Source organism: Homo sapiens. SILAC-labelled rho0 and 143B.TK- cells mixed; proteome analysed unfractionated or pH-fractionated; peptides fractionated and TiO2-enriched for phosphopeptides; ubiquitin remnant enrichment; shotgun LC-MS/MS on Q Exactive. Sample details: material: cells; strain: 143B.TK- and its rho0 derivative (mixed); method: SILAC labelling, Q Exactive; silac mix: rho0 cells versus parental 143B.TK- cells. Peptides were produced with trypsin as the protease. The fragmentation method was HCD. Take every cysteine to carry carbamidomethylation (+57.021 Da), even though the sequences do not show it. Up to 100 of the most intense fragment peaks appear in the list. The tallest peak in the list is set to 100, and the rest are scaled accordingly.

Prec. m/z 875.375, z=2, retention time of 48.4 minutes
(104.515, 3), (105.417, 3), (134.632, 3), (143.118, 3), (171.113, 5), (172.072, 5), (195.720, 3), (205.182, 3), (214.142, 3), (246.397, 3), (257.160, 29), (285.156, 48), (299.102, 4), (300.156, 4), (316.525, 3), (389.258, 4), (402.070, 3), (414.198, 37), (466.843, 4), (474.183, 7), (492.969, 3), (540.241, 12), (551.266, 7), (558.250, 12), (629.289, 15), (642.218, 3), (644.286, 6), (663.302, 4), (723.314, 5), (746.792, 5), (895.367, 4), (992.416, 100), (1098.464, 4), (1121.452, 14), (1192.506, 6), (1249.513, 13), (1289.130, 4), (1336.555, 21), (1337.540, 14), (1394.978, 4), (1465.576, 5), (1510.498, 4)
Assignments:
y5 551.266
y7 +GD 723.314
y9 +GD 895.367
y10 +P 992.416
y11 +E 1121.452
y12 +A 1192.506
y13 +G 1249.513
y14 +S 1336.555
y15 +E 1465.576
b2 +[Carbamyl]-AG 172.072
b3 +L 285.156
b4 +E 414.198
b6 +SG 558.250
b7 +A 629.289
b6-H2O 540.241
a3 257.160
internal GL-CO 143.118
internal GL 171.113
internal GLE 300.156
Likeliest peptide: [Carbamyl]-AGLESGAEPGDGDSDTTK
P(correct): 99%
PTMs: carbamylation on the N-terminus | Explained intensity: 78% | Cleavages seen: 10 of 17 | Organism: Homo sapiens | Stretches of unproven order: A1-G2, G10-D11, G12-D13, S14-K18